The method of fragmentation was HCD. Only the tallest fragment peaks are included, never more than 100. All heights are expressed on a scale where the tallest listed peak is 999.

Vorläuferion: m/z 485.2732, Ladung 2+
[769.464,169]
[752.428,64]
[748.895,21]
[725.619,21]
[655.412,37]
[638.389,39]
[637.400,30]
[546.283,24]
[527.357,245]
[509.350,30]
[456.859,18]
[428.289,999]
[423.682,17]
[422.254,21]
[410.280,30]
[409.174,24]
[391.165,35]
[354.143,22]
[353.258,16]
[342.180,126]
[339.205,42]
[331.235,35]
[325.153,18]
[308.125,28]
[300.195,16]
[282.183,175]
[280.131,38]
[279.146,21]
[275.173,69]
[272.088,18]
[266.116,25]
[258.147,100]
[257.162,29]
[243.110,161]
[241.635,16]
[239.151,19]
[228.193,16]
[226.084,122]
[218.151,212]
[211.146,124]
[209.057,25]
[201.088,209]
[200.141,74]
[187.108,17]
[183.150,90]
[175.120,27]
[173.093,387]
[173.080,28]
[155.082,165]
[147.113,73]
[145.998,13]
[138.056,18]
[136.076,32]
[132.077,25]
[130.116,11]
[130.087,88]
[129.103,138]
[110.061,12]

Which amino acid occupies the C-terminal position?
That is lysine (K).

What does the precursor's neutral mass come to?
(m/z − 1.00728) × 2 = 968.532 Da.

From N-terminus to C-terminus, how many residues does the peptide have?
9 residues in total.

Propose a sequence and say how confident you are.
AENQVPLAK
Confidence: firm, 99%

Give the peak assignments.
129.10 → y1-H2O
130.09 → y1-NH3
147.11 → y1
173.09 → a2
183.15 → PL-CO internal
200.14 → y2-H2O
201.09 → b2
211.15 → PL internal
218.15 → y2
243.11 → NQ internal
282.18 → PLA internal
331.24 → y3
342.18 → NQV internal
410.28 → y4-H2O
428.29 → y4
527.36 → y5
638.39 → y6-NH3
655.41 → y6
752.43 → y7-NH3
769.46 → y7

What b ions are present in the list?
b2.